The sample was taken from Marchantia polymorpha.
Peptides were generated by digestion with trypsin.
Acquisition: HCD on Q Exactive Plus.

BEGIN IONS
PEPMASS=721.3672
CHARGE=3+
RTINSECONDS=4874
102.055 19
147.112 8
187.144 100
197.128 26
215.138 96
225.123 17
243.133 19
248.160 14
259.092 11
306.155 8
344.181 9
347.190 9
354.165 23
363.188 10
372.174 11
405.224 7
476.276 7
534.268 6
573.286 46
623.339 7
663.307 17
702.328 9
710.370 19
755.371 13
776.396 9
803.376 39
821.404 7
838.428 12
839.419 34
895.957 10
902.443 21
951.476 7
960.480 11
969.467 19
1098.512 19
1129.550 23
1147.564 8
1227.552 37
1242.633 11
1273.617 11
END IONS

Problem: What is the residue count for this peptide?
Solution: 19 residues long.

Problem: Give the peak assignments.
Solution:
y1 +K 147.112
y3 +AE 347.190
y5 +PE 573.286
y6 +E 702.328
y7 +T 803.376
y8 +V 902.443
y11 +EEI 1273.617
y13^2+ +HV 755.371
y15^2+ +PA 839.419
y16^2+ +L 895.957
y17^2+ +E 960.480
b2 +EI 243.133
b3 +E 372.174
b10 1147.564
y17-H2O^2+ 951.476
b2-H2O 225.123
b3-H2O 354.165
b10-H2O 1129.550
b11-H2O 1242.633
a1 102.055
a2 215.138
a3 344.181
internal EE 259.092
internal PAH 306.155
internal PAHV 405.224
internal PAHVE 534.268
internal PAHVEE 663.307

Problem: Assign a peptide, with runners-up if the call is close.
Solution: EIELPAHVEEIVTEPEAEK - 0.99